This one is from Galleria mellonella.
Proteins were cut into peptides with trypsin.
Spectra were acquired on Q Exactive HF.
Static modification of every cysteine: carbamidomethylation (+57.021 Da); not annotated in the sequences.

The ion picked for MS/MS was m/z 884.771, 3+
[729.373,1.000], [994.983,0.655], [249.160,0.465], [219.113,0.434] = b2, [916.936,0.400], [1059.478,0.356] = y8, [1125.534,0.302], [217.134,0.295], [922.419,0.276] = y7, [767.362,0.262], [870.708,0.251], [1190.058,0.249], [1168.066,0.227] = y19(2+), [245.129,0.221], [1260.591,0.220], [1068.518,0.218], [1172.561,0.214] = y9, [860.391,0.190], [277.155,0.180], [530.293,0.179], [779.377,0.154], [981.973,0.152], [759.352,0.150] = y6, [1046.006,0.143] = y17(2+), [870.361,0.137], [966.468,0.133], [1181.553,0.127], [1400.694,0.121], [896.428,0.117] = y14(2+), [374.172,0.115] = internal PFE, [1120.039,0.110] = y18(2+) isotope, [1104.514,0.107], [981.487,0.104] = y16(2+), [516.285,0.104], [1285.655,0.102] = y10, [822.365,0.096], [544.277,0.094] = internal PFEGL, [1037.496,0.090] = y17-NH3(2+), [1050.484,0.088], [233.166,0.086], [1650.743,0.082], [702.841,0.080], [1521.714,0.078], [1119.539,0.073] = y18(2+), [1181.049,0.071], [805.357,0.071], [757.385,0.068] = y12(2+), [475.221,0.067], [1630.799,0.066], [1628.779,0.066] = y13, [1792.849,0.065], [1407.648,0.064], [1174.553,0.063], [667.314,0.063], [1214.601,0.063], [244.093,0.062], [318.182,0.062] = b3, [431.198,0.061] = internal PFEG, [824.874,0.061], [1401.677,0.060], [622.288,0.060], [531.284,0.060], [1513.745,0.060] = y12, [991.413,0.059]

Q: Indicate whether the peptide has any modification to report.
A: None.

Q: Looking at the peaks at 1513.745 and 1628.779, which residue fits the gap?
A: Difference 115.034, in line with aspartate (D) (residue mass 115.027).

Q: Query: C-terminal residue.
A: Arginine, symbol R.

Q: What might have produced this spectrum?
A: FAVPFEGLYDLDIIHYNDFHAR
Certainty: 0.99